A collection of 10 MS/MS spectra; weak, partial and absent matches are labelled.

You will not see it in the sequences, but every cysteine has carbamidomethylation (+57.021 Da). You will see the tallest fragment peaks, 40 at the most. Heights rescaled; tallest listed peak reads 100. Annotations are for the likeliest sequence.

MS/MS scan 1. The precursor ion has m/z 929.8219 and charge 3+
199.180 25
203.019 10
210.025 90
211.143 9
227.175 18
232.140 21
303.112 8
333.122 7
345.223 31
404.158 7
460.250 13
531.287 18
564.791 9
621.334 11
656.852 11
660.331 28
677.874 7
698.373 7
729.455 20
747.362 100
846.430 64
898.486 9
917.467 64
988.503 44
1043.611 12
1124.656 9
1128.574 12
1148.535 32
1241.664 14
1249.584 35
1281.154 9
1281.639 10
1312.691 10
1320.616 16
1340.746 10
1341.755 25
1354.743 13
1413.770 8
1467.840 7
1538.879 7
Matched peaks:
| m/z | ion |
|---|---|
| 747.362 | y7 |
| 846.430 | y8 |
| 917.467 | y9 |
| 988.503 | y10 |
| 1249.584 | y12 |
| 1148.535 | y11 |
| 345.223 | y3 |
| 660.331 | y6 |
| 199.180 | a2 |
| 232.140 | y2 |
| 227.175 | b2 |
| 531.287 | y5 |
| 1320.616 | y13 |
| 1354.743 | b12 |
| 460.250 | y4 |
| 1124.656 | b10 |
| 211.143 | internal LP |
| 303.112 | internal CAA |
| 677.874 | b12 2+ |
| 404.158 | internal ATCA |
| 1467.840 | b13 |
| 333.122 | internal ATC |
Best hit: ILPISETKEITELATCAAVSEADIGR
ID confidence: high, 99%
Calculated monoisotopic mass: 2786.4372 Da
Error: +2.4 ppm
Species: Mus musculus

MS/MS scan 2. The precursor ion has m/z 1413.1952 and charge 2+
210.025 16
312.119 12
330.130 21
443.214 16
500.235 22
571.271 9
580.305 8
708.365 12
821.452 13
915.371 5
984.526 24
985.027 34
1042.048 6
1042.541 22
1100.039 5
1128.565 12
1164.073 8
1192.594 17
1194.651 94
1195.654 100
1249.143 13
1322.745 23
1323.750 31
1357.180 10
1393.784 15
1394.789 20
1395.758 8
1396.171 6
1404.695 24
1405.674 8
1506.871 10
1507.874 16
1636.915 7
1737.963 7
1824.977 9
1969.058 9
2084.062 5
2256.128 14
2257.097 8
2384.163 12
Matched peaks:
| m/z | ion |
|---|---|
| 1195.654 | y9 isotope |
| 1194.651 | y9 |
| 1323.750 | y10 isotope |
| 1404.695 | precursor-NH3 2+ |
| 1322.745 | y10 |
| 500.235 | b5 |
| 330.130 | b3 |
| 1394.789 | y11 isotope |
| 1507.874 | y12 isotope |
| 443.214 | b4 |
| 1393.784 | y11 |
| 821.452 | y6 |
| 312.119 | b3-H2O |
| 708.365 | y5 |
| 1506.871 | y12 |
| 571.271 | b6 |
| 580.305 | y4 |
| 1042.048 | y18 2+ |
| 915.371 | b10 |
Best hit: [+42.0106]-ASELGAGDDGSSTELAKPLYLQYLER
ID confidence: high, 99%
Calculated monoisotopic mass: 2824.3767 Da
Error: -0.3 ppm
Species: Mus musculus

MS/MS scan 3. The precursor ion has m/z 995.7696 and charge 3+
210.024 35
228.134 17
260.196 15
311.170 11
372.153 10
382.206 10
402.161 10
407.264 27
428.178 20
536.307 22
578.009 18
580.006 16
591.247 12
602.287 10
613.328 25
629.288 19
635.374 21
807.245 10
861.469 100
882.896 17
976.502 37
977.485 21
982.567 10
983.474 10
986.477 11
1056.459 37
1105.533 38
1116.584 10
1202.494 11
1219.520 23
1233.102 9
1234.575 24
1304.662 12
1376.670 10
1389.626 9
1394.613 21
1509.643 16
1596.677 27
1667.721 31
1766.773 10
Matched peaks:
| m/z | ion |
|---|---|
| 861.469 | y7 |
| 1105.533 | y9 |
| 976.502 | y8 |
| 1056.459 | b10 |
| 1667.721 | y14 |
| 1596.677 | y13 |
| 407.264 | y3 |
| 1234.575 | y10 |
| 1219.520 | b11 |
| 536.307 | y4 |
| 635.374 | y5 |
| 1394.613 | y11 |
| 428.178 | internal DPSQ |
| 629.288 | b6 |
| 228.134 | b2 |
| 1509.643 | y12 |
| 260.196 | y2 |
| 591.247 | internal PSQDY |
| 1202.494 | b11-NH3 |
| 311.170 | b3-H2O |
| 402.161 | internal TAND |
| 382.206 | b4-H2O |
| 1766.773 | y15 |
| 602.287 | internal PEVEF |
| 1389.626 | b13 |
Best hit: NLTANDPSQDYVASDCEEDPEVEFLK
ID confidence: high, 99%
Calculated monoisotopic mass: 2984.2869 Da
Error: +0.0 ppm
Species: Mus musculus

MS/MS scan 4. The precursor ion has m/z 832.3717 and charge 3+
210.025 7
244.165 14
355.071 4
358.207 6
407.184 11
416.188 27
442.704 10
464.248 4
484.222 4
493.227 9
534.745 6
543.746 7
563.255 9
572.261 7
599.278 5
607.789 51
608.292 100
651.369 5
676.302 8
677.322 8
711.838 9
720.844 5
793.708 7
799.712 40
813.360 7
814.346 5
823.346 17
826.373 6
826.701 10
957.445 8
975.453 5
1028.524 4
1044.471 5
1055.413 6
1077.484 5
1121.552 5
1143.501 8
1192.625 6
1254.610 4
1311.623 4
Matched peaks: no assignments
Best hit: no reliable match

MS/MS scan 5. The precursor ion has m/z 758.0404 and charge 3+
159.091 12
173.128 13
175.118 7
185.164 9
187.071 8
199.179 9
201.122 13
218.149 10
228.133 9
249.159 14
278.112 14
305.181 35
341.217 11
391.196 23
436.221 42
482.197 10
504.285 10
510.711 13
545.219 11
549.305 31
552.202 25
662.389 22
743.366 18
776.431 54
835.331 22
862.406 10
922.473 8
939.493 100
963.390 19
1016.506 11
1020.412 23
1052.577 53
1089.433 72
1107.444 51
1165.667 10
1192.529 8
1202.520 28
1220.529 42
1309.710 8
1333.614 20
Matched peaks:
| m/z | ion |
|---|---|
| 939.493 | y8 |
| 1089.433 | b10-H2O |
| 776.431 | y7 |
| 1052.577 | y9 |
| 1107.444 | b10 |
| 1220.529 | b11 |
| 436.221 | y4 |
| 305.181 | y3 |
| 549.305 | y5 |
| 1202.520 | b11-H2O |
| 552.202 | b5 |
| 391.196 | internal LYN |
| 1020.412 | b9 |
| 662.389 | y6 |
| 835.331 | b7 |
| 1333.614 | b12 |
| 963.390 | b8 |
| 278.112 | internal YN |
| 201.122 | y2-NH3 |
| 510.711 | b9 2+ |
| 159.091 | Imm-W |
| 545.219 | b10-H2O 2+ |
| 341.217 | internal NLL |
| 504.285 | internal ILYN |
| 218.149 | y2 |
| 862.406 | b15 2+ |
| 1165.667 | y10 |
| 482.197 | b8 2+ |
| 228.133 | internal NL |
| 1309.710 | y12 |
| 1192.529 | a11 |
| 187.071 | internal GE |
| 922.473 | y8-NH3 |
Best hit: [+42.0106]-AGEDHPWQGSILYNLLMSAK
ID confidence: high, 99%
Calculated monoisotopic mass: 2271.0994 Da
Error: -0.0 ppm
Species: Mus musculus

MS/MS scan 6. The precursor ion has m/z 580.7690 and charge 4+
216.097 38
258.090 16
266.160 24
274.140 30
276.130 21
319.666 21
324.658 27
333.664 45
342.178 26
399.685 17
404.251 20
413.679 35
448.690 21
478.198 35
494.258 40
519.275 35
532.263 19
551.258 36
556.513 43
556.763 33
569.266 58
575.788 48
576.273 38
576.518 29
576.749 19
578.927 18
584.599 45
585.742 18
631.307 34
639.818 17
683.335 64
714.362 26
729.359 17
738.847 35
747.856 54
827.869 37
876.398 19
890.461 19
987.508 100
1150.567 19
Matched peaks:
| m/z | ion |
|---|---|
| 987.508 | y8 |
| 683.335 | y11 2+ |
| 569.266 | b5 |
| 747.856 | y12 2+ |
| 575.788 | y9 2+ |
| 584.599 | y14 3+ |
| 333.664 | b6 2+ |
| 494.258 | y8 2+ |
| 216.097 | internal SQ |
| 827.869 | y13 2+ |
| 551.258 | b5-H2O |
| 519.275 | y4 |
| 413.679 | b7 2+ |
| 738.847 | y12-H2O 2+ |
| 478.198 | b8 2+ |
| 631.307 | y10-NH3 2+ |
| 324.658 | b6-H2O 2+ |
| 266.160 | b2 |
| 404.251 | y3 |
| 876.398 | y14 2+ |
| 890.461 | y7 |
| 1150.567 | y9 |
| 585.742 | b10 2+ |
| 639.818 | y10 2+ |
| 258.090 | internal PC |
Best hit: HKSESPCESQYPNEKDKEK
ID confidence: high, 99%
Calculated monoisotopic mass: 2319.0437 Da
Error: +1.4 ppm
Species: Mus musculus

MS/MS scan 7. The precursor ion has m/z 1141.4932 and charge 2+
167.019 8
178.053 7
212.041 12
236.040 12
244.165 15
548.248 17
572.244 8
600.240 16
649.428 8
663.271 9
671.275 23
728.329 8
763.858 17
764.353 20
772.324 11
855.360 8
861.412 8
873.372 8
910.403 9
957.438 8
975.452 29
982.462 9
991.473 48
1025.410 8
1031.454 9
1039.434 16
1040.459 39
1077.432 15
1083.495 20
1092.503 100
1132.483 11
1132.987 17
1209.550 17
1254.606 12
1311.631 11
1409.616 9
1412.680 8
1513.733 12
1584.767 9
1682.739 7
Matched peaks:
| m/z | ion |
|---|---|
| 1092.503 | precursor-H3PO4 2+ |
| 991.473 | y19-H3PO4 2+ |
| 1040.459 | y19 2+ |
| 975.452 | y9 |
| 671.275 | b6 |
| 1132.987 | precursor-H2O 2+ isotope |
| 1209.550 | b12-H3PO4 |
| 548.248 | y5 |
| 600.240 | b5 |
| 244.165 | y2 |
| 1513.733 | y15-H3PO4 |
| 1254.606 | y12-H3PO4 |
| 1311.631 | y13-H3PO4 |
| 1132.483 | precursor-H2O 2+ |
| 772.324 | b7 |
| 1031.454 | y19-H2O 2+ |
| 1584.767 | y16-H3PO4 |
| 1409.616 | y13 |
| 910.403 | y17 2+ |
| 663.271 | y6 |
| 1412.680 | y14-H3PO4 |
| 957.438 | y9-H2O |
| 572.244 | a5 |
| 855.360 | b8-H2O |
| 861.412 | y17-H3PO4 2+ |
| 873.372 | b8 |
| 1682.739 | y16 |
Best hit: SDPYHATTGPLS[+79.9663]PSKDCGSPK
ID confidence: high, 98%
Calculated monoisotopic mass: 2280.9722 Da
Error: -0.2 ppm
Species: Mus musculus

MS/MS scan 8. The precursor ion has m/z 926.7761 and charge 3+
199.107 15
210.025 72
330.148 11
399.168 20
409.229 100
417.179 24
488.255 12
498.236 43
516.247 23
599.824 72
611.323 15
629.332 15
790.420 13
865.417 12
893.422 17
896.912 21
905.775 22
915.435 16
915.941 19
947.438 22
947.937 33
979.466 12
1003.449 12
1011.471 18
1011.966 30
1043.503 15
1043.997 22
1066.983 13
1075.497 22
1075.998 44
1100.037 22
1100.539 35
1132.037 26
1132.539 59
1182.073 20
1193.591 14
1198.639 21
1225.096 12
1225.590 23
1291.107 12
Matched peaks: no assignments
Best hit: no reliable match

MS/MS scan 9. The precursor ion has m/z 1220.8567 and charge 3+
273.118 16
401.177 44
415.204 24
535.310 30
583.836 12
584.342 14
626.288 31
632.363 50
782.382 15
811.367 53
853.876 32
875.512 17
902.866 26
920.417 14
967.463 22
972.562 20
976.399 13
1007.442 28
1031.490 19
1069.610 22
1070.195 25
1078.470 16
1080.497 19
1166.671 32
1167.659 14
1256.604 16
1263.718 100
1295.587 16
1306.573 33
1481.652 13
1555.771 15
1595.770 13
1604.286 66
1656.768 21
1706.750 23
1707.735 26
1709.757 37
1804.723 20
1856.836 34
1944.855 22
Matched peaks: no assignments
Best hit: no peptide assigned

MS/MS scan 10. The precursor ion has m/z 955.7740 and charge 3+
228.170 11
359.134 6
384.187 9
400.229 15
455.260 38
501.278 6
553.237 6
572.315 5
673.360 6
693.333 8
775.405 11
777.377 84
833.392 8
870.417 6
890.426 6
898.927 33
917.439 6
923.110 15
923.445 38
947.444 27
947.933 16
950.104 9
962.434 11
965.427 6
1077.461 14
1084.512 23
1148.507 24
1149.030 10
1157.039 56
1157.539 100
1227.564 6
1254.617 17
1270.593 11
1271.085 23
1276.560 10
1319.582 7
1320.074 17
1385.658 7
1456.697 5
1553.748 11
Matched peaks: no assignments
Best hit: no peptide assigned

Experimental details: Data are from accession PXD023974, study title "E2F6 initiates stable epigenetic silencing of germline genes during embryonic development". Sample species: Mus musculus. Acquisition was done on Q Exactive Plus.